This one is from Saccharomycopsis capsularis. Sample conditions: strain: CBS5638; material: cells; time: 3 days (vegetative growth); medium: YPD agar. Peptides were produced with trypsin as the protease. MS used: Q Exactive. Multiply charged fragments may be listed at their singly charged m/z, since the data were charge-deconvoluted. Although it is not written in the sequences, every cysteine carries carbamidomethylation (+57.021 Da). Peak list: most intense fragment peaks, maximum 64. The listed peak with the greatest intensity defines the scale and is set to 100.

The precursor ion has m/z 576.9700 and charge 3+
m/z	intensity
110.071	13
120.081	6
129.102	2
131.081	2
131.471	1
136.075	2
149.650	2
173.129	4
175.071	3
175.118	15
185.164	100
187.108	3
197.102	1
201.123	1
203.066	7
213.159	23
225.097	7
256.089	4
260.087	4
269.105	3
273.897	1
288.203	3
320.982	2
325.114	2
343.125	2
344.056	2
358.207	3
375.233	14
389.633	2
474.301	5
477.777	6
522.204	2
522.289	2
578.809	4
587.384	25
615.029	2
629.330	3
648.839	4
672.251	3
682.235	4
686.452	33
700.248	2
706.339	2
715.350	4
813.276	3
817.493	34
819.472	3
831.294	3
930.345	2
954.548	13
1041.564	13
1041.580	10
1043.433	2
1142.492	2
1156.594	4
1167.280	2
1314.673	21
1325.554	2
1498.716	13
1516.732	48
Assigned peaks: [(185.16, "a2"), (1516.73, "y14"), (817.49, "y7"), (686.45, "y6"), (587.38, "y5"), (213.16, "b2"), (1314.67, "y12"), (175.12, "y1"), (375.23, "y3"), (110.07, "imm(H)"), (954.55, "y8"), (1498.72, "y14-H2O"), (1041.58, "y9"), (225.10, "internal SH"), (203.07, "internal SD"), (477.78, "y8(2+)"), (474.30, "y4"), (578.81, "y10(2+)"), (715.35, "y13(2+)"), (173.13, "internal SL-CO"), (648.84, "y12-H2O(2+)"), (260.09, "internal SDG"), (187.11, "internal VS"), (358.21, "y3-NH3"), (269.11, "internal HM"), (175.07, "internal SD-CO"), (288.20, "y2"), (629.33, "y11(2+)"), (1043.43, "b10"), (197.10, "internal SH-CO"), (201.12, "internal SL")]
Putative peptide: LVSDGTDSHMVLVSLR
Est. probability: 0.99
Formula: C73H125N21O25S
Precursor error: +0.3 ppm
Backbone bonds with an ion: 14 of 15
Order taken from the database: L1-V2